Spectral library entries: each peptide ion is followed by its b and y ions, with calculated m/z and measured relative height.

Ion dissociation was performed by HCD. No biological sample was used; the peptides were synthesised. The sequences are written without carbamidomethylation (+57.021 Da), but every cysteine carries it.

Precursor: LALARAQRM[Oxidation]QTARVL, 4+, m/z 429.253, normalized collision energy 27
132.102	1	y1
185.128	7	b2
231.170	1	y2
449.254	1	y11(3+)
458.309	1	y4
472.933	11	y12(3+)
495.779	1	y8(2+)
510.628	79	y13(3+)
514.295	1	b9(2+)
528.303	1	b14(3+)
534.307	100	y14(3+)
559.356	1	y5
559.809	1	y9(2+)
595.327	1	y10(2+)
687.415	1	y6

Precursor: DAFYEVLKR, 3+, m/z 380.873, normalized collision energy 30
175.119	54	y1
187.071	18	b2
258.187	6	y4(2+)
303.214	17	y2
322.708	5	y5(2+)
404.240	48	y6(2+)
416.298	36	y3
477.774	26	y7(2+)
515.366	67	y4
644.409	100	y5
807.472	33	y6

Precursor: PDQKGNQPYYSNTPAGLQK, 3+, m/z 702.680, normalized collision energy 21
147.113	11	y1
213.087	14	b2
275.171	13	y2
307.187	8	y6(2+)
341.146	10	b3
384.685	15	b7(2+)
433.212	20	b8(2+)
445.277	6	y4
458.248	3	y9(2+)
469.241	9	b4
514.743	92	b9(2+)
516.314	3	y5
539.780	16	y10(2+)
596.275	74	b10(2+)
613.367	100	y6
639.791	29	b11(2+)
640.305	25	b6
669.838	94	y12(2+)
696.813	36	b12(2+)
714.414	35	y7
733.867	12	y13(2+)
747.336	53	b13(2+)
768.363	51	b7
819.400	5	y15(2+)
828.457	39	y8
831.381	3	b15(2+)
915.489	77	y9
947.476	9	y17(2+)
980.463	4	b18(2+)
1004.990	6	y18(2+)
1028.480	9	b9
1078.553	54	y10
1191.543	5	b10
1241.616	6	y11
1338.669	10	y12

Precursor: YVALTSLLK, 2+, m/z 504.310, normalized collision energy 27
147.113	2	y1
260.197	3	y2
263.139	44	b2
334.176	10	b3
337.726	1	y6(2+)
373.281	1	y3
422.779	1	y8(2+)
447.260	1	b4
460.313	3	y4
548.308	1	b5
561.361	10	y5
635.340	1	b6
674.445	12	y6
745.482	100	y7
748.424	1	b7
844.550	7	y8
861.508	1	b8

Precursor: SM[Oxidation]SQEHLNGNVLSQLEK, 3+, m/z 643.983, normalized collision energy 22
147.113	5	y1
235.075	25	b2
276.155	4	y2
322.107	2	b3
358.637	2	b6(2+)
359.211	4	y6(2+)
389.239	2	y3
408.745	2	y7(2+)
415.179	3	b7(2+)
450.165	2	b4
472.201	8	b8(2+)
494.277	1	y9(2+)
500.711	4	b9(2+)
517.298	4	y4
551.299	2	y10(2+)
557.733	22	b10(2+)
579.208	2	b5
604.330	33	y5
607.267	39	b11(2+)
663.809	9	b12(2+)
676.370	4	y12(2+)
707.325	2	b13(2+)
716.267	1	b6
717.414	58	y6
740.891	5	y13(2+)
804.921	6	y14(2+)
816.483	12	y7
827.896	3	b15(2+)
848.437	100	y15(2+)
892.418	2	b16(2+)
930.525	3	y8
943.394	2	b8
987.547	8	y9
1000.415	2	b9
1101.590	3	y10
1213.527	2	b11

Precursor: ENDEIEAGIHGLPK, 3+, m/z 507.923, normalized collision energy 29
147.113	26	y1
244.093	12	b2
244.166	93	y2
276.169	29	y5(2+)
332.711	8	y6(2+)
357.250	6	y3
359.120	12	b3
361.221	36	y7(2+)
396.740	94	y8(2+)
414.271	41	y4
461.261	100	y9(2+)
488.162	3	b4
517.803	87	y10(2+)
551.330	60	y5
582.325	14	y11(2+)
639.838	27	y12(2+)
664.414	9	y6
696.859	4	y13(2+)
721.436	50	y7
792.473	70	y8
921.515	49	y9
1034.599	7	y10

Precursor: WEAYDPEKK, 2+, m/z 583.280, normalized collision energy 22
147.113	10	y1
275.208	33	y2
316.129	99	b2
387.166	27	b3
404.250	1	y3
425.719	8	y7(2+)
490.240	7	y8(2+)
501.303	59	y4
550.230	4	b4
616.330	14	y5
665.257	25	b5
779.393	23	y6
850.430	100	y7
891.352	14	b7
979.473	17	y8
1019.447	4	b8

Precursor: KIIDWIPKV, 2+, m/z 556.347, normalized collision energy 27
118.086	3	y1
242.186	11	b2
246.181	10	y2
343.234	100	y3
355.270	8	b3
456.318	8	y4
470.297	19	b4
497.808	1	b8(2+)
642.397	19	y5
656.377	17	b5
757.424	16	y6
769.461	90	b6
866.513	6	b7
870.508	50	y7
983.592	27	y8
994.608	3	b8

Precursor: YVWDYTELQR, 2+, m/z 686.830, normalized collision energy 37
175.119	31	y1
263.139	18	b2
303.178	11	y2
416.262	28	y3
545.304	21	y4
564.245	2	b4
646.352	47	y5
809.415	100	y6
924.442	68	y7
1110.521	87	y8
1209.590	5	y9

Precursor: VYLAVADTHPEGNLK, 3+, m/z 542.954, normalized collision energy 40
147.113	26	y1
216.134	1	y4(2+)
260.197	9	y2
263.139	69	b2
329.182	3	y6(2+)
374.240	3	y3
376.223	8	b3
397.711	9	y7(2+)
431.261	19	y4
447.260	3	b4
448.235	10	y8(2+)
505.749	7	y9(2+)
534.280	1	b10(2+)
541.267	19	y10(2+)
560.304	8	y5
590.801	12	y11(2+)
626.320	9	y12(2+)
627.312	1	b12(2+)
657.357	100	y6
682.862	2	y13(2+)
794.416	9	y7
895.463	10	y8
1010.490	9	y9
1081.527	17	y10
1180.596	4	y11
1251.633	3	y12

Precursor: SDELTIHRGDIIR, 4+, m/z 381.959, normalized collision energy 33
175.119	38	y1
203.066	11	b2
287.171	12	y5(2+)
288.203	6	y2
289.503	6	y7(3+)
327.198	1	y8(3+)
360.881	2	y9(3+)
365.222	16	y6(2+)
401.287	25	y3
433.751	79	y7(2+)
490.293	51	y8(2+)
540.817	100	y9(2+)
573.336	25	y5
597.359	42	y10(2+)